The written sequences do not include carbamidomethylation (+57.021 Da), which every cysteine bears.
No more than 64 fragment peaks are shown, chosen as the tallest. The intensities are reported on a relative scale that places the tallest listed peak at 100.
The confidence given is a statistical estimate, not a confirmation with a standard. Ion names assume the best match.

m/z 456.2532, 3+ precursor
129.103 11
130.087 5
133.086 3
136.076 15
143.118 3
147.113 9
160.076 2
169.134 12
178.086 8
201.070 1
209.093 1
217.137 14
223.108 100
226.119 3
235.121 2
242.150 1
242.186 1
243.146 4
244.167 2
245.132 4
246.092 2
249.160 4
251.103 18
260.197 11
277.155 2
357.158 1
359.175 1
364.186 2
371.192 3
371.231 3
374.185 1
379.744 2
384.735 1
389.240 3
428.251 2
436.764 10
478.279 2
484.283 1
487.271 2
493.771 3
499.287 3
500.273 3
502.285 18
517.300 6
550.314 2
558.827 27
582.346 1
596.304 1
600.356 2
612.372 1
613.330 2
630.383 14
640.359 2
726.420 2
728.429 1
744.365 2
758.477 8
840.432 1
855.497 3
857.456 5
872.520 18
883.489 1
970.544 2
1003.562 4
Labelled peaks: 129.103 = y1-H2O; 130.087 = y1-NH3; 136.076 = imm Y; 147.113 = y1; 223.108 = a2; 242.186 = int KL; 251.103 = b2; 277.155 = int YL; 364.186 = b3; 371.231 = y7-NH3 2+; 379.744 = y7 2+; 389.240 = y3; 428.251 = y8-NH3 2+; 436.764 = y8 2+; 493.771 = y9-NH3 2+; 500.273 = y5-NH3; 502.285 = y9 2+; 517.300 = y5; 550.314 = y10-NH3 2+; 558.827 = y10 2+; 630.383 = y6; 640.359 = y11 2+; 758.477 = y7; 855.497 = y8-NH3; 872.520 = y8; 1003.562 = y9
What it could be: {"SYLMNKLAGKNK": "90%"}
Modified residues: none
Theoretical neutral mass: 1365.7439 Da
Mass error: -4.4 ppm
Backbone bonds with an ion: 9 of 11
Measured neutral mass: 1365.738 Da

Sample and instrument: This one is from Homo sapiens. The proteins underwent trypsin digestion. Fragmentation technique: HCD.